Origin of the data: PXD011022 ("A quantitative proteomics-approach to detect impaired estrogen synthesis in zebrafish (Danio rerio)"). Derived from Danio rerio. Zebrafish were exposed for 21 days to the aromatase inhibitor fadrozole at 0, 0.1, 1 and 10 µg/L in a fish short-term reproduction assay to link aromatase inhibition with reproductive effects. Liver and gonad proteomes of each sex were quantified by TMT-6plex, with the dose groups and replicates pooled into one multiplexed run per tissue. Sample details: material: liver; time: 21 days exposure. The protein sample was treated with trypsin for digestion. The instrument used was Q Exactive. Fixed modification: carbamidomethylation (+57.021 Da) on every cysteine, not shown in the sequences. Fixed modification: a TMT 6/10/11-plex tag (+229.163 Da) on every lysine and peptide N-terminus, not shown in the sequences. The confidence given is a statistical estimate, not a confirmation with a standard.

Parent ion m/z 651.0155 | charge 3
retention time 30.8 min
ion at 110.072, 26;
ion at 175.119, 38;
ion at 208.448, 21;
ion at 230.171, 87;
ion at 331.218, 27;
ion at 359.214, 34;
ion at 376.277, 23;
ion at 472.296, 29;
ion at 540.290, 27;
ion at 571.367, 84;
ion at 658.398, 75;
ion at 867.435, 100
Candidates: {"ELVSPSELPTEEVHR": "99%"}
Chemical formula: C82[13C]4H140N21[15N]O29 | Calculated monoisotopic mass: 1950.0261 Da | Mass error: -0.7 ppm | Explained intensity: 92% | Bonds covered: 7 of 14 | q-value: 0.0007 | Protein: Farnesyl pyrophosphate synthase (fdps, Q4V916) | Organism: Danio rerio | Neutral mass: 1950.025 Da | Order not fixed by the main ion series: P5-L8, P9-E11, E12-H14
Interpreted peaks:
ion at 110.072, 26 <Imm-H>;
ion at 175.119, 38 <y1>;
ion at 208.448, 21 <?>;
ion at 230.171, 87 <tag ion>;
ion at 331.218, 27 <a1>;
ion at 359.214, 34 <b1>;
ion at 376.277, 23 <?>;
ion at 472.296, 29 <b2>;
ion at 540.290, 27 <y4>;
ion at 571.367, 84 <b3>;
ion at 658.398, 75 <b4>;
ion at 867.435, 100 <y7>